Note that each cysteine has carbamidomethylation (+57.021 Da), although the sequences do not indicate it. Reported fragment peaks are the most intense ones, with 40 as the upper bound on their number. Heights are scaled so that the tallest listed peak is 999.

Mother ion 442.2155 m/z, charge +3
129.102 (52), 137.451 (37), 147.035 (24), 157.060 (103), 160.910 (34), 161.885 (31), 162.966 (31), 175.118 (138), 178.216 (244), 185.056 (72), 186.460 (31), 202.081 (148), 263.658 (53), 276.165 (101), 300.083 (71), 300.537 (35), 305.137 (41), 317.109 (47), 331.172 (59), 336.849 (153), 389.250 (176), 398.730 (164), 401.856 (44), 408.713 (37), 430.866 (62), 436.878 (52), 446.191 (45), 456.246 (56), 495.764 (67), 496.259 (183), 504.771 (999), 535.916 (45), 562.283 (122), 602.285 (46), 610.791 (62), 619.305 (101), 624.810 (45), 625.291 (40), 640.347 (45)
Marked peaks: 175.118 is y1 +R | 276.165 is y2 +T | 389.250 is y3 +L | 263.658 is y4^2+ +H | 640.347 is y5 +N | 398.730 is y6^2+ +R | 456.246 is y7^2+ +D | 504.771 is y8^2+ +P | 336.849 is y8^3+ | 562.283 is y9^2+ +D | 619.305 is y10^2+ +N | 202.081 is b2 +SN | 317.109 is b3 +D | 495.764 is y8-H2O^2+ | 496.259 is y8-NH3^2+ | 610.791 is y10-NH3^2+ | 185.056 is b2-NH3 | 300.083 is b3-NH3
First choice: SNDPDRNHLTR
Est. probability: 0.99
Alternative assignments: -
Calculated mass: 1323.6280 Da
Mass error: -2.5 ppm
Bond coverage: 10 of 10
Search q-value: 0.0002
Protein: Basigin (BSG, P35613)
Taxon: Homo sapiens
Cleavage: one end was not made by the enzyme

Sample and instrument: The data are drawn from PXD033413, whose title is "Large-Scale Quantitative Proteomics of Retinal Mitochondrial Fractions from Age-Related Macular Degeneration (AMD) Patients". Source species: Homo sapiens. Digested with trypsin. Tandem mass spectra were obtained on Orbitrap Fusion Lumos.